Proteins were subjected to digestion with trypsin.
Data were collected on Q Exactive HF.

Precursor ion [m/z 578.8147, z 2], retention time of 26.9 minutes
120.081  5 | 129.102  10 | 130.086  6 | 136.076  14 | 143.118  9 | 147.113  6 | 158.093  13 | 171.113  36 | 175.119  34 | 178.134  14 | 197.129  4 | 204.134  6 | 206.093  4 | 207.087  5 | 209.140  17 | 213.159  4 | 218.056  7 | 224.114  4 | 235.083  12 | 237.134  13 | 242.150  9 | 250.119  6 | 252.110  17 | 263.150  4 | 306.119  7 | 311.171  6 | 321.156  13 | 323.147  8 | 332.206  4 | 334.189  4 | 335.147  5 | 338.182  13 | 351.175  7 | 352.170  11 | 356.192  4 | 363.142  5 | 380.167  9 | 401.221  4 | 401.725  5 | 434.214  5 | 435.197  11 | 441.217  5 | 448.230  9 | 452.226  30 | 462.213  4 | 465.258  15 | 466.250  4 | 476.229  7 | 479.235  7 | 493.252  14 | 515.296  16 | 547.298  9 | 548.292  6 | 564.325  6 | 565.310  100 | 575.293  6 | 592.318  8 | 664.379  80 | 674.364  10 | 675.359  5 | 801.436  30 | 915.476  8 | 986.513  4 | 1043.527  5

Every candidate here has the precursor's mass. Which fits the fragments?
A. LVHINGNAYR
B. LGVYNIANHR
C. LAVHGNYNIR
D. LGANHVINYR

Option D.

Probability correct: 0.99
Peak annotations: 175.119: y1, 338.182: y2, 452.226: y3, 565.310: y4, 664.379: y5, 801.436: y6, 401.221: y6++, 915.476: y7, 986.513: y8, 1043.527: y9, 171.113: b2, 242.150: b3, 356.192: b4, 493.252: b5, 592.318: b6, 158.093: y1-NH3, 321.156: y2-NH3, 434.214: y3-H2O, 435.197: y3-NH3, 547.298: y4-H2O, 476.229: b5-NH3, 575.293: b6-NH3, 143.118: a2, 465.258: a5, 564.325: a6, 209.140: int HV-CO, 213.159: int VI, 224.114: int NH-CO, 237.134: int HV, 252.110: int NH, 323.147: int ANH, 351.175: int NHV, 380.167: int GANH, 136.076: Imm-Y